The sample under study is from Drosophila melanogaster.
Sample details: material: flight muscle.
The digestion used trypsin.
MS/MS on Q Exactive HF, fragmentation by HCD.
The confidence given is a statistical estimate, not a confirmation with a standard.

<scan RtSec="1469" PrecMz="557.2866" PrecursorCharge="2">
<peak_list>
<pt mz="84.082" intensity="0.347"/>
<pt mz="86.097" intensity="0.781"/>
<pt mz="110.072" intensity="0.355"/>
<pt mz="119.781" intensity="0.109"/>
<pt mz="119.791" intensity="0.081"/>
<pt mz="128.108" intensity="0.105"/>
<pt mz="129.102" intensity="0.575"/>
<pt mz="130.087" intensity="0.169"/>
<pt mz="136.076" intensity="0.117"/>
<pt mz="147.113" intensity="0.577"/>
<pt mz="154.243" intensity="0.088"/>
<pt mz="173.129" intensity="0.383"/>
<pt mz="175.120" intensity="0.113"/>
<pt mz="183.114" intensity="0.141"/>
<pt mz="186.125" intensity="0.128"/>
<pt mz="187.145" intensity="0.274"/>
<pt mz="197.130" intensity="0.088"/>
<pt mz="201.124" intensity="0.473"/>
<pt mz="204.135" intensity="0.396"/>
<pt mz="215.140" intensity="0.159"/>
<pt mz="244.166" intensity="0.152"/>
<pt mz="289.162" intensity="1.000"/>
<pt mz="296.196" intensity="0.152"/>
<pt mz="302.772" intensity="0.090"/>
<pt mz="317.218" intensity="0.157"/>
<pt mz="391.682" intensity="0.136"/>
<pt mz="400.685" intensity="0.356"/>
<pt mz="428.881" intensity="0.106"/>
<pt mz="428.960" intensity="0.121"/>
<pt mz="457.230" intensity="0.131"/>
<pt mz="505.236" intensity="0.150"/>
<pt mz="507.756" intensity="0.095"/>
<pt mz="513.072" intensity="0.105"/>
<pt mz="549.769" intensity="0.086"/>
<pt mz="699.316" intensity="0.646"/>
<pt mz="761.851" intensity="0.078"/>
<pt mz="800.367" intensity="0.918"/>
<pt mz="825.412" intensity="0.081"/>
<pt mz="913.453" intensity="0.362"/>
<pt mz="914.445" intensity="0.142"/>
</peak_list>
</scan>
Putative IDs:
1) VTLTDASHNR: favoured, 65%
2) VTTLDASHNR: outside chance, 10%
3) something unlisted: outside chance, 25%
These differ by one swap of neighbours.
Observed mass: 1112.559 Da
Fragment ions (best match): immonium L/I at 86.097, immonium H at 110.072, a2 at 173.129, y1 at 175.120, b2-H2O at 183.114, int(TL-CO) at 187.145, int(TL-H2O) at 197.130, b2 at 201.124, int(TL) at 215.140, y2 at 289.162, b3-H2O at 296.196, y7-H2O²⁺ at 391.682, y7²⁺ at 400.685, y8²⁺ at 457.230, y9²⁺ at 507.756, y6 at 699.316, y7 at 800.367, b8 at 825.412, y8 at 913.453